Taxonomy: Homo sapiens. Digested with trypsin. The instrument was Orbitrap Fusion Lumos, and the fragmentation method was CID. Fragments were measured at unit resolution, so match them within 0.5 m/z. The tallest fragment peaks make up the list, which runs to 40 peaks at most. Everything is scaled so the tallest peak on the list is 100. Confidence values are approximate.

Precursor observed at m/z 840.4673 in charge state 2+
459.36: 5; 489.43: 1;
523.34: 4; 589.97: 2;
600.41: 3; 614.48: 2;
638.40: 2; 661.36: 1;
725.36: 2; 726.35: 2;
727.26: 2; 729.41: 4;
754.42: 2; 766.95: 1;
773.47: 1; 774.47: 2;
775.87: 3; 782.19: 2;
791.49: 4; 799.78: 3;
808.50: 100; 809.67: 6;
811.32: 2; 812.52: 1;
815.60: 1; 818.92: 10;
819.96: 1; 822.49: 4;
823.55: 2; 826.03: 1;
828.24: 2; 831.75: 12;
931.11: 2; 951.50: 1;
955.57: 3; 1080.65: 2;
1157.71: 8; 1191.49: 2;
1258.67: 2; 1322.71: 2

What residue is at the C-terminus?
Residue: lysine (K).

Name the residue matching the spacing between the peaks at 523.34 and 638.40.
A gap of 115.06 fits aspartate (D), residue mass 115.03.

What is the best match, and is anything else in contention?
(tmt)-QLEELLSDM(ox)K(tmt)
Estimated confidence: secure, 99%

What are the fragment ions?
[(831.75, "p-H2O^2"), (1157.71, "b8"), (523.34, "y2"), (729.41, "b4"), (955.57, "b6"), (600.41, "b3"), (638.40, "y3"), (725.36, "y4")]

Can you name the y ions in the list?
y2, y3 and y4.

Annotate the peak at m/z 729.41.
m/z 729.41 corresponds to b4, i.e. the first 4 residues (QLEE), charge 1+.

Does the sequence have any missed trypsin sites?
Missed sites: 0.